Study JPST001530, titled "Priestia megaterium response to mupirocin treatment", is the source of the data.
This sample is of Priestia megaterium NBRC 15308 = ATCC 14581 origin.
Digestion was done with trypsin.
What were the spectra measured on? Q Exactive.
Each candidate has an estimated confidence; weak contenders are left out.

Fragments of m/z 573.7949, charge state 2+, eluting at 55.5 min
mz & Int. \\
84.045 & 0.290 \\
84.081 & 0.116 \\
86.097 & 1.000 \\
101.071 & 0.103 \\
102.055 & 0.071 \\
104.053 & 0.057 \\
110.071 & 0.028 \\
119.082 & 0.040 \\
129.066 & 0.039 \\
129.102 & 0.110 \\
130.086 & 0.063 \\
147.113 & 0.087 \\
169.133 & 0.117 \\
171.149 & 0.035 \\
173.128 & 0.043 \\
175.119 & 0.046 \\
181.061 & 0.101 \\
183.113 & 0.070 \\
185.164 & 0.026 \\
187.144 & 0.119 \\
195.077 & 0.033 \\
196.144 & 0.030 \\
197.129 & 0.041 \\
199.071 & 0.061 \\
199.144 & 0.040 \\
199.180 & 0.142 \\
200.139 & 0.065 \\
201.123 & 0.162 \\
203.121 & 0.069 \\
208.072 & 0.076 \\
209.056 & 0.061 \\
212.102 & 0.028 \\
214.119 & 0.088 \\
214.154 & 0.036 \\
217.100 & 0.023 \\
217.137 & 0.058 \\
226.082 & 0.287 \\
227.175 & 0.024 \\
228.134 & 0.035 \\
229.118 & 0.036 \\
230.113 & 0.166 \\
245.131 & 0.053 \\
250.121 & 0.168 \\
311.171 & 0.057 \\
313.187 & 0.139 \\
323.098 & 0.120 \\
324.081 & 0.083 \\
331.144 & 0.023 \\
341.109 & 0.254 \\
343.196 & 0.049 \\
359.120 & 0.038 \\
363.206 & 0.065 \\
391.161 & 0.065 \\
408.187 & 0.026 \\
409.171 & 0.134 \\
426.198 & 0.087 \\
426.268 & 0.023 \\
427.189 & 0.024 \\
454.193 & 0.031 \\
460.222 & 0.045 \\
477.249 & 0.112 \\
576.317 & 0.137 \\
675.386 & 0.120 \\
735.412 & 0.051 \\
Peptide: ENDIVVNICK (very strong, 99%)
Calculated mass: 1145.5751 Da
Precursor mass error: +0.2 ppm
Bond coverage: 7 of 9
Source protein: Large ribosomal subunit assembly factor BipA (typA, A0A0B6AM43)
Neutral mass: 1145.575 Da
Residues whose order the peaks leave open: E1-D3
Assignments: y1 147.113; y2 250.121; y3 363.206; y4 477.249; y5 576.317; y6 675.386; b3 359.120; y1-18 129.102; y1-17 130.086; y4-17 460.222; b2-18 226.082; b3-18 341.109; b4-18 454.193; a1 102.055; int(VV-28) 171.149; int(VV) 199.144; int(NI-28) 200.139; int(DI-28) 201.123; int(VN) 214.119; int(IC) 217.100; int(NI) 228.134; int(DI) 229.118; int(VVN) 313.187; int(NIC) 331.144; int(IVVN) 426.268; imm E-18 84.045; imm K-17 84.081; imm L/I 86.097